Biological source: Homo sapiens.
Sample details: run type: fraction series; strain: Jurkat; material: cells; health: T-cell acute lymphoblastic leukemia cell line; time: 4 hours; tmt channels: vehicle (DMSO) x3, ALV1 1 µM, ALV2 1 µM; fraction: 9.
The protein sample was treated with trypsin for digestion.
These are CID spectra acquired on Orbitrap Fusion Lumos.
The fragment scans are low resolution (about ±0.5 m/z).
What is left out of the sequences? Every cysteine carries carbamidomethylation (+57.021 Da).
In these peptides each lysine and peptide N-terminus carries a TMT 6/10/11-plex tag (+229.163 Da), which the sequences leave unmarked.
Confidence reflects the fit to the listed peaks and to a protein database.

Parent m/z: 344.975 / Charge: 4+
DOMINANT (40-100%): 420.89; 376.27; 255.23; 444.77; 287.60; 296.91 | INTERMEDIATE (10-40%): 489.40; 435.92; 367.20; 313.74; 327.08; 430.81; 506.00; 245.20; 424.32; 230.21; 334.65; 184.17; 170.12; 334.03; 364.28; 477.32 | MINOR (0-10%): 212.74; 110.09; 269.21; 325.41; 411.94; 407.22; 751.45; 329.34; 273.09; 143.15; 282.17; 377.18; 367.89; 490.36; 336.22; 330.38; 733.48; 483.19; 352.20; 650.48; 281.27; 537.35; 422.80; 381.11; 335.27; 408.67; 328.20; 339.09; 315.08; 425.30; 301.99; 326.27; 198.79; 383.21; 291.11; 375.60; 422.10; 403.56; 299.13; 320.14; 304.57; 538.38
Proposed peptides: {"HGILTHLK": "almost certain, 99%"}
Mods: only the fixed ones; Elemental formula: C58[13C]8H111N15[15N]2O14; Calculated mass: 1375.8705 Da; Explained intensity: 63%; Backbone bonds with an ion: 7 of 7; Precursor neutral mass: 1375.871 Da; Order not fixed by the main ion series: none
Peaks accounted for:
420.89	y5++
376.27	y1+
444.77	b6++
296.91	b6+++
489.40	y2+
435.92	b6-H2O++
367.20	b1+
313.74	y3++
506.00	y7++
245.20	y2++
424.32	b2+
334.65	b7+++
184.17	b1++
364.28	y4++
477.32	y6++
212.74	b2++
110.09	imm. H
269.21	b3++
411.94	y5-H2O++
751.45	b5+
377.18	y1+ M+1
490.36	y2+ M+1
650.48	b4+
537.35	b3+
425.30	b2+ M+1